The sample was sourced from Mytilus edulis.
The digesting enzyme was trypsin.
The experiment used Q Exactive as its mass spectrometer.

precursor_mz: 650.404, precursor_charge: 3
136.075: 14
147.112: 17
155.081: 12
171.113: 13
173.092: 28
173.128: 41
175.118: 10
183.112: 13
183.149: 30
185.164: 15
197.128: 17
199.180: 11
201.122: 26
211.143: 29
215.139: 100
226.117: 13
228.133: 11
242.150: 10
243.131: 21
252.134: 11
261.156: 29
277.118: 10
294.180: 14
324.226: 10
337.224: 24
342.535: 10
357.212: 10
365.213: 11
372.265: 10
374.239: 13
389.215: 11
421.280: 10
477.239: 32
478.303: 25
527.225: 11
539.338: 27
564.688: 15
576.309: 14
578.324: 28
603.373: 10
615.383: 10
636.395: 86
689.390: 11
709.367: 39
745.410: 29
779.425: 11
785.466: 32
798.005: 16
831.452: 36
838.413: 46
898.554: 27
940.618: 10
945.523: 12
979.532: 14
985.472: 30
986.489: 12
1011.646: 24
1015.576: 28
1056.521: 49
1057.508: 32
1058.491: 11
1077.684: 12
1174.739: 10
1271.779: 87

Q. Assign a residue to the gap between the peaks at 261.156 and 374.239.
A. The separation is 113.083, consistent with leucine or isoleucine (L/I) at residue mass 113.084.

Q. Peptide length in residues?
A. Length: 18 residues.

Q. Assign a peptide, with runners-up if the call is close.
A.
#1 VTGPPILPPHLLQVILNK | very strong, 98%

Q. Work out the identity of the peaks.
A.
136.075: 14 none
147.112: 17 y1
155.081: 12 none
171.113: 13 none
173.092: 28 none
173.128: 41 a2
175.118: 10 none
183.112: 13 b2-H2O
183.149: 30 none
185.164: 15 none
197.128: 17 none
199.180: 11 none
201.122: 26 b2
211.143: 29 none
215.139: 100 none
226.117: 13 none
228.133: 11 none
242.150: 10 none
243.131: 21 none
252.134: 11 int. GPP
261.156: 29 y2
277.118: 10 none
294.180: 14 none
324.226: 10 int. PIL
337.224: 24 none
342.535: 10 none
357.212: 10 y3-NH3
365.213: 11 none
372.265: 10 none
374.239: 13 y3
389.215: 11 none
421.280: 10 int. PPIL
477.239: 32 none
478.303: 25 none
527.225: 11 none
539.338: 27 y9(2+)
564.688: 15 y15(3+)
576.309: 14 none
578.324: 28 none
603.373: 10 none
615.383: 10 int. PPILPP
636.395: 86 y11(2+)
689.390: 11 none
709.367: 39 none
745.410: 29 none
779.425: 11 none
785.466: 32 none
798.005: 16 y14(2+)
831.452: 36 none
838.413: 46 none
898.554: 27 none
940.618: 10 y8
945.523: 12 none
979.532: 14 none
985.472: 30 none
986.489: 12 none
1011.646: 24 none
1015.576: 28 none
1056.521: 49 none
1057.508: 32 none
1058.491: 11 none
1077.684: 12 y9
1174.739: 10 y10
1271.779: 87 y11